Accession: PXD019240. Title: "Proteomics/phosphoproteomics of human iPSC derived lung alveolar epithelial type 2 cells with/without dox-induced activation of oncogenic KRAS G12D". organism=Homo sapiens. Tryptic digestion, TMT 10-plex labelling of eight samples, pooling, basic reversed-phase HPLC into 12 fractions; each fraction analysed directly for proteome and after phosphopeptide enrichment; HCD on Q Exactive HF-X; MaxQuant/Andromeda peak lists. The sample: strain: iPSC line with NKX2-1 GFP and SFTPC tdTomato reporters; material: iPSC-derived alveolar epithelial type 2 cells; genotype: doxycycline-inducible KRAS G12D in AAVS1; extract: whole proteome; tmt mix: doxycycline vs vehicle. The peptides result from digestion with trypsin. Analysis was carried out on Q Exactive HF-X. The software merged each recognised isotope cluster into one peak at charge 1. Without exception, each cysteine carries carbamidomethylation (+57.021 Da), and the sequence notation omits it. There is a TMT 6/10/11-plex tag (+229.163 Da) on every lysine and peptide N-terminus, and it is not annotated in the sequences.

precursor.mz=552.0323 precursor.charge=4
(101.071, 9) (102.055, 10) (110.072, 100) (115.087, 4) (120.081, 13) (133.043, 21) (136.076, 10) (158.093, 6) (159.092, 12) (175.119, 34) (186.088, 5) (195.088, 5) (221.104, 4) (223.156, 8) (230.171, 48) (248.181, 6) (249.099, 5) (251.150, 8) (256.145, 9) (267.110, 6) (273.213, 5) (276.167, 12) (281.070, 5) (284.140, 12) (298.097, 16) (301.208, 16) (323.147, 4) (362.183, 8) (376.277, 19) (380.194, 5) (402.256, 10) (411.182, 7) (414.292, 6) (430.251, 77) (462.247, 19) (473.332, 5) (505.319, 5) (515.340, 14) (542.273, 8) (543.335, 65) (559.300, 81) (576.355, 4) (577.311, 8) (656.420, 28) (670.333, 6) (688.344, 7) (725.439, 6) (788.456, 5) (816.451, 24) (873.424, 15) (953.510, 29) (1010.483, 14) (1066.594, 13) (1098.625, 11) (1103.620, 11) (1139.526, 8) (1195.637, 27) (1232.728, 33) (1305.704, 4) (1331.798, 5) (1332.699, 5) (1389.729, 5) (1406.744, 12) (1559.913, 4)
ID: AELICHLEHGQEPWTR - confident
Modified residues: only the fixed ones; Formula: C94[13C]4H150N27[15N]O28S; Calculated monoisotopic mass: 2204.1000 Da; Mass error: +0.1 ppm; Bond coverage: 15 of 15; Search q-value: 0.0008; Measured neutral mass: 2204.100 Da; Order not shown by the fragments: none
Fragment ions:
m/z 110.072: immonium H
m/z 559.300: y4+
m/z 430.251: b2+
m/z 543.335: b3+
m/z 230.171: intact tag
m/z 175.119: y1+
m/z 953.510: b6+
m/z 656.420: b4+
m/z 1195.637: b8+
m/z 816.451: b5+
m/z 133.043: immonium C(cam)
m/z 462.247: y3+
m/z 301.208: b1+
m/z 298.097: CH internal
m/z 873.424: y7+
m/z 1010.483: y8+
m/z 515.340: a3+
m/z 1066.594: b7+
m/z 284.140: PW internal
m/z 159.092: immonium W
m/z 276.167: y2+
m/z 402.256: a2+
m/z 102.055: immonium E
m/z 101.071: immonium Q
m/z 256.145: PW-CO internal
m/z 362.183: HLE-H2O internal
m/z 1139.526: y9+
m/z 542.273: y4-NH3+
m/z 251.150: HL internal
m/z 223.156: HL-CO internal
m/z 688.344: y5+
m/z 411.182: ICH internal
m/z 267.110: EH internal
m/z 158.093: y1-NH3+
m/z 670.333: y5-H2O+
m/z 1389.729: b10+
m/z 186.088: GQ internal
m/z 195.088: HG internal
m/z 380.194: HLE internal
m/z 273.213: a1+
m/z 1332.699: b9+
m/z 788.456: a5+
m/z 249.099: EH-H2O internal
m/z 323.147: HGQ internal